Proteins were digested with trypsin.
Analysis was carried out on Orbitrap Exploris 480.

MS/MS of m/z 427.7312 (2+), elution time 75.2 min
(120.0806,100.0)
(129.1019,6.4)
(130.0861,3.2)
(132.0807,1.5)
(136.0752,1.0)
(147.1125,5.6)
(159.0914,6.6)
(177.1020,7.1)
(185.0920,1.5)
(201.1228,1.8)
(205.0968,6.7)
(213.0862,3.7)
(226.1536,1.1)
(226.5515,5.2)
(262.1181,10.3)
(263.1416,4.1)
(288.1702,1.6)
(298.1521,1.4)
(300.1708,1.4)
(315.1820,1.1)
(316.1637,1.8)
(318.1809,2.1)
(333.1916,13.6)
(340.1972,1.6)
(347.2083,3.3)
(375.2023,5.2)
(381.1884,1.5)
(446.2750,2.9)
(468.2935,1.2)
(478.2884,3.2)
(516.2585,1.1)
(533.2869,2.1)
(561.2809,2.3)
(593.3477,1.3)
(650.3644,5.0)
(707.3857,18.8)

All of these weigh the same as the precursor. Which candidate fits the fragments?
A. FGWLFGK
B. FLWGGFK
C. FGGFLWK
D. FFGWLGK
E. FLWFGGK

The peptide is FGGFLWK (C).

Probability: 99%
Assignments: 120.08 is Imm-F, 707.39 is y6, 333.19 is y2, 262.12 is b3, 177.10 is a2, 205.10 is b2, 159.09 is Imm-W, 129.10 is y1-H2O, 147.11 is y1, 375.20 is int. GGFL, 650.36 is y5, 130.09 is y1-NH3, 446.28 is y3, 318.18 is int. GFL, 316.16 is y2-NH3, 300.17 is int. LW, 593.35 is y4, 315.18 is y2-H2O